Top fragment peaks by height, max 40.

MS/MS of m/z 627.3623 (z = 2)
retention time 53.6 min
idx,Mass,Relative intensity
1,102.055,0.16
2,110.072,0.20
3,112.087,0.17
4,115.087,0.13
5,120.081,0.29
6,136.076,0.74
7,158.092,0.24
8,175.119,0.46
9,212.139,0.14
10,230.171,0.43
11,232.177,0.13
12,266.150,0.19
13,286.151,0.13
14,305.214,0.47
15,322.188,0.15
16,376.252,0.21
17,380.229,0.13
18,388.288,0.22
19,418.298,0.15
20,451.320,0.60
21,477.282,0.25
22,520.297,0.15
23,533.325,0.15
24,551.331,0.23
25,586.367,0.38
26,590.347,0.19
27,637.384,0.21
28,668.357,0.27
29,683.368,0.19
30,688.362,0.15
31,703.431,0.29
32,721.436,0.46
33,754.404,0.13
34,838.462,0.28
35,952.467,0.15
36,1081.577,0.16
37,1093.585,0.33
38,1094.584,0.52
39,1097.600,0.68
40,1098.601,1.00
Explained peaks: {"y1": 175.12, "y6": 586.37, "b1": 376.25, "b3": 668.36, "b5": 838.46, "y1-NH3": 158.09, "y3-NH3": 286.15, "imm E": 102.06, "imm R-NH3": 112.09, "imm Y": 136.08, "intact tag": 305.21}
Best match: [+304.2071]-AYELGLAGR
How sure: 99%
Calculated monoisotopic mass: 1252.7100 Da
Mass error: +0.0 ppm
Share of listed intensity explained: 30%
Precursor neutral mass: 1252.710 Da

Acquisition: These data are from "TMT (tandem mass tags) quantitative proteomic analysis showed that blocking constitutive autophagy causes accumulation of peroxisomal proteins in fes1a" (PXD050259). The specimen is from Arabidopsis thaliana. Sample conditions: material: seedlings; medium: MS solid medium. Proteins were subjected to digestion with trypsin. The measurements used Q Exactive HF as the mass spectrometer and HCD for fragmentation.